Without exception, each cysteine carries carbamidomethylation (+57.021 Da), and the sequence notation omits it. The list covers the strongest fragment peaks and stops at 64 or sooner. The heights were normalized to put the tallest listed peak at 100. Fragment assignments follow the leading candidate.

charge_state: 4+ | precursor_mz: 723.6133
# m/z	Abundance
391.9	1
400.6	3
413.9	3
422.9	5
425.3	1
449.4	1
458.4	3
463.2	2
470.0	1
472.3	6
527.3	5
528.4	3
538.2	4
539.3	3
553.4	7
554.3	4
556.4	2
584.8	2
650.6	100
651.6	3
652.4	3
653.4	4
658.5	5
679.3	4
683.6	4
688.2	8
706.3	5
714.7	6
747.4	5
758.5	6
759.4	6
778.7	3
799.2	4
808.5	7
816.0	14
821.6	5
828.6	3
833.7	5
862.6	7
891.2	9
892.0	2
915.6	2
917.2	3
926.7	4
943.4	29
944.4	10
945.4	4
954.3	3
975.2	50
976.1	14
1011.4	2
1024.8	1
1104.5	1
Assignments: 891.2 = y16++, 975.2 = y18++, 650.6 = y18+++, 747.4 = b6+, 943.4 = b8+, 944.4 = b8+ 13C
Suggested sequence: YHDTETPVPAGFQPEQLTHLASSLPR
Assignment confidence: high
Molecular formula: C129H195N35O41 | Monoisotopic mass: 2890.4250 Da | Share of listed intensity explained: 51% | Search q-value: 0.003 | Precursor neutral mass: 2890.424 Da | Order taken from the database: Y1-T6, P7-V8, P9-A10, G11-R26

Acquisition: Species sampled: Arabidopsis thaliana. The enzyme used for digestion was trypsin. Acquired on LTQ Orbitrap Velos. Low-resolution MS/MS; allow 0.5 m/z on fragment masses.